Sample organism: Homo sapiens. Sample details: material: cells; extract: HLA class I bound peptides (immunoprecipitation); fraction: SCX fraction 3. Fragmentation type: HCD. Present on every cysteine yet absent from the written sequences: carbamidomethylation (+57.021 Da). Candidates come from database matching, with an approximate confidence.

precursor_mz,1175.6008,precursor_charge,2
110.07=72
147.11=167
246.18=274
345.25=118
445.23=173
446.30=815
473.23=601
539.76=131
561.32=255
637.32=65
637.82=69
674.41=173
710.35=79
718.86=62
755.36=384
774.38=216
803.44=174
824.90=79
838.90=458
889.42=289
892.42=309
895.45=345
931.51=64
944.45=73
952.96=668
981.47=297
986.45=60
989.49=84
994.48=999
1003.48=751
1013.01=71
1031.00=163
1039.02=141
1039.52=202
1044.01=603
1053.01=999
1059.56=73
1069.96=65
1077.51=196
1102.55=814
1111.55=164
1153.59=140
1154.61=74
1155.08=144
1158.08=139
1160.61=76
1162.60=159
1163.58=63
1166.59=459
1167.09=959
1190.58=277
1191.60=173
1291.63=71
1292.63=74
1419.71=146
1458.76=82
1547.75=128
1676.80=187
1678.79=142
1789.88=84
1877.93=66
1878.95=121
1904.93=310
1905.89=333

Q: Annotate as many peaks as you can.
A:
110.07	imm. H
147.11	y(1)
246.18	y(2)
345.25	y(3)
445.23	a(5)
446.30	y(4)
473.23	b(5)
561.32	y(5)
637.32	b(13)-H2O++
637.82	b(13)-NH3++
674.41	y(6)
710.35	b(14)++
755.36	b(8)
774.38	b(15)++
803.44	y(7)
838.90	b(16)++
892.42	b(9)
895.45	b(17)++
931.51	y(8)
944.45	b(18)-NH3++
952.96	b(18)++
994.48	b(19)-H2O++
1003.48	b(19)++
1044.01	b(20)-H2O++
1053.01	b(20)++
1059.56	y(9)
1077.51	b(11)
1102.55	b(21)++
1160.61	y(10)
1162.60	a(12)
1166.59	prec-H2O++
1167.09	prec-NH3++
1190.58	b(12)
1291.63	b(13)
1292.63	b(13) isotope
1419.71	b(14)
1458.76	y(13)
1547.75	b(15)
1676.80	b(16)
1789.88	b(17)
1904.93	b(18)

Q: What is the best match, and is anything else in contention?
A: RGAGMPGQHGQITQQELDTVVK
Estimated probability: 99%
Other contenders: n/a

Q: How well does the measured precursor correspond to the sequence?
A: The expected m/z is 1175.6002, making the error +0.5 ppm.